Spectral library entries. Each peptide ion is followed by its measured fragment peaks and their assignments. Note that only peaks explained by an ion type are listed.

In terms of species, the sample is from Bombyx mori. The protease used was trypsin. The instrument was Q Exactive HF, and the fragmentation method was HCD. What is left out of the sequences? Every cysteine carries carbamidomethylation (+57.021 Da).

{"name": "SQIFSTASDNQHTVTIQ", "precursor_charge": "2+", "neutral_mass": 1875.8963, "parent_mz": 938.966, "mz": [120.081, 129.066, 130.050, 147.077, 188.104, 199.072, 216.099, 233.166, 260.161, 261.161, 329.183, 361.210, 476.252, 698.388, 735.371, 800.378, 809.380, 856.920, 857.421, 865.924, 929.958, 930.454, 1055.514, 1142.545, 1213.587, 1314.635, 1401.667, 1516.712, 1548.734, 1617.755], "RelativeIntensity": [21, 4, 15, 37, 4, 7, 100, 4, 15, 5, 33, 8, 7, 5, 4, 6, 6, 9, 11, 7, 4, 11, 5, 16, 10, 8, 13, 9, 10, 4], "assignment": ["F immonium", "y1-18", "y1-17", "y1", "a2", "b2-17", "b2", "IF-28 internal", "y2", "IF internal", "b3", "y3", "b4", "y6", "b7", "b15-18(2+)", "b15(2+)", "b16-18(2+)", "b16-18(2+) isotope", "b16(2+)", "precursor-18(2+)", "precursor-17(2+)", "y9", "y10", "y11", "y12", "y13", "b14", "y14", "b15"]}
Confidence: 0.99